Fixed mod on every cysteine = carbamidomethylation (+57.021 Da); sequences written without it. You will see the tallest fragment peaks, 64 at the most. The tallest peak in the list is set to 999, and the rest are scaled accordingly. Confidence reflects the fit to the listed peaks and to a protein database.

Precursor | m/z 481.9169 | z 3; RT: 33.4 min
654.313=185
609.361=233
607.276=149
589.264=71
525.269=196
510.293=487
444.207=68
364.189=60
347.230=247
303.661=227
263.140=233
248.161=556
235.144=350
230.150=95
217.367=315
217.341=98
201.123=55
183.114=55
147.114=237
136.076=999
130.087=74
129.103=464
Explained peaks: 147.11 (y_1), 248.16 (y_2), 347.23 (y_3), 510.29 (y_4), 609.36 (y_5), 129.10 (y_1-H2O), 130.09 (y_1-NH3), 230.15 (y_2-H2O), 525.27 (b_5-H2O), 263.14 (b_5-H2O 2+), 654.31 (b_6-H2O), 201.12 (a_2), 364.19 (internal YVT), 444.21 (internal KGEE), 136.08 (imm(Y))
Peptide call: EVKGEEYVYVTK
Confidence: 0.90
Other possibilities: none
Precursor mass error: -0.3 ppm | Share of listed intensity explained: 77% | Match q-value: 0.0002 | From protein: Glycine--tRNA ligase beta subunit (glyS, Q8CWY5) | Protein's organism: Streptococcus mutans | Measured neutral mass: 1442.729 Da | Order not fixed by the main ion series: E1-Y7

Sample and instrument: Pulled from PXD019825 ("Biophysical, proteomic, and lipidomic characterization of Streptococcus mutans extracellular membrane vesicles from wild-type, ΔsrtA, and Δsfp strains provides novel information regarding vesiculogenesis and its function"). The origin of the sample is Streptococcus mutans serotype C. Sample conditions: material: cytoplasmic membrane; medium: Terleckyj defined medium; genotype: wild type. Enzymatic digestion was performed using trypsin. MS used: Q Exactive HF.